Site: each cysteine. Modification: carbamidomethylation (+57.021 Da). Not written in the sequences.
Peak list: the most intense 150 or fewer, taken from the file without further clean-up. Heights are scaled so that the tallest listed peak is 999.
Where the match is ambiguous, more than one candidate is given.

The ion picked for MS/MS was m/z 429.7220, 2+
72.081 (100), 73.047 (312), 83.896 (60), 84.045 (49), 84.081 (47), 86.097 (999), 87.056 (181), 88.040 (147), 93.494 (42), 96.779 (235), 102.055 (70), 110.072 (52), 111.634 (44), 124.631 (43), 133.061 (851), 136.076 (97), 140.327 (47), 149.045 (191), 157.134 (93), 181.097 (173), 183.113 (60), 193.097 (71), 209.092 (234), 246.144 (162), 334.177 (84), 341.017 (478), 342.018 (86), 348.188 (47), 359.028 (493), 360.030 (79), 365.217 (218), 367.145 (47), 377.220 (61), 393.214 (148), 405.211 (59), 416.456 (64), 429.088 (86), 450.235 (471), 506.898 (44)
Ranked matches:
1. [Gln->pyro-Glu]-QPALGYLN: 99%
Modifications: cyclisation to pyroglutamate on the N-terminus
Theoretical neutral mass: 857.4283 Da
Share of listed intensity explained: 55%
Backbone bonds with an ion: 5 of 7
From protein: Small ribosomal subunit protein uS7 (rpsG, P02359)
Protein positions: 172-179
Organism: Escherichia coli
Precursor neutral mass: 857.429 Da
Peaks accounted for:
* 133.06 = y1
* 246.14 = y2
* 209.09 = b2
* 393.21 = b4
* 450.24 = b5
* 84.05 = a1
* 181.10 = a2
* 365.22 = a4
* 334.18 = int. LGY
* 405.21 = int. ALGY
* 86.10 = immonium L/I
* 87.06 = immonium N
* 136.08 = immonium Y

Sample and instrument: The study covers Escherichia coli and Bacillus subtilis subsp. subtilis 6051-HGW. Cell pellets lysed in SDS/DTT buffer at 95 °C, FASP tryptic digestion; 400-800 ng peptides on C18 precolumn and 50 cm PepMap C18 column, 140 min gradient, Q Exactive Plus, MS1 resolution 70,000, data-dependent MS/MS. Recorded for this sample: strain: K12; material: cells; medium: M9 minimal medium with glucose; treatment: glucose-2-13C labeling; dose: 0% 13C2 glucose (natural abundance). Enzymatic digestion was performed using trypsin. Spectra were recorded on Q Exactive Plus using HCD fragmentation.